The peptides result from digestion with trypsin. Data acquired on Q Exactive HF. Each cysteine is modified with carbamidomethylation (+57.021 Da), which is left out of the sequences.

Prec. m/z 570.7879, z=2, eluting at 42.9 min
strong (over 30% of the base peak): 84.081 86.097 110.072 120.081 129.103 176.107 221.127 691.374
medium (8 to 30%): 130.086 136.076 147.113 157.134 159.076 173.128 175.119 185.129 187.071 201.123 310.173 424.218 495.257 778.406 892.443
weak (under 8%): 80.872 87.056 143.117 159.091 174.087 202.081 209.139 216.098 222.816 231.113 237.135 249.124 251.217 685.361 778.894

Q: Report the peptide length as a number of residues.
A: Number of residues: 10.

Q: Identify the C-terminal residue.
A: K = lysine.

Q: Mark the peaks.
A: y1 +K (147.113), y2 +Y (310.173), y3 +N (424.218), y4 +A (495.257), y6 +PV (691.374), y7 +S (778.406), y8 +N (892.443), b2 +FT (249.124), y1-H2O (129.103), y1-NH3 (130.086), b2-H2O (231.113), a2 (221.127), int. NS-CO (174.087), int. NS (202.081), int. TN (216.098), K-NH3 immonium (84.081), N immonium (87.056), F immonium (120.081), Y immonium (136.076)

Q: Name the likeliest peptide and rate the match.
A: FTNSPVANYK - secure

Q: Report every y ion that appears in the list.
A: y1, y2, y3, y4, y6, y7 and y8.